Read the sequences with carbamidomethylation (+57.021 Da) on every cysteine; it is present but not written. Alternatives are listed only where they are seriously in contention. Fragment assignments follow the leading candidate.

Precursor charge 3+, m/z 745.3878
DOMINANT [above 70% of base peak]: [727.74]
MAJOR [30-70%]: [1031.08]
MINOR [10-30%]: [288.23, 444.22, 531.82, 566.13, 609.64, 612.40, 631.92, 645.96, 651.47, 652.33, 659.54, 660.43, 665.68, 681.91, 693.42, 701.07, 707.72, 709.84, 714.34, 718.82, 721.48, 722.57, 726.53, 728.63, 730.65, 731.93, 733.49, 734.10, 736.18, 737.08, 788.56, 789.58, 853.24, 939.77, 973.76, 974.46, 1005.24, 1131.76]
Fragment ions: 288.23 y2; 444.22 y4; 659.54 y6; 566.13 b11 2+; 609.64 b12 2+; 974.46 b19 2+; 721.48 b8-NH3; 788.56 y7 or b15 2+
Best candidate: IIIGGAVNDNYSTQEQSGVIR
Chance of being right: 0.90
Close rivals: none in contention
Chemical formula: C95H156N28O34 | Monoisotopic mass: 2233.1339 Da | Precursor error: +3.4 ppm | Explained intensity: 18% | Precursor neutral mass: 2233.142 Da | Order not shown by the fragments: I1-Y11, T13-E15, Q16-S17, G18-V19, I20-R21

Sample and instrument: Protein digestion was performed with trypsin. Note that the instrument was LTQ Orbitrap Elite. Fragment tolerance: 0.5 m/z.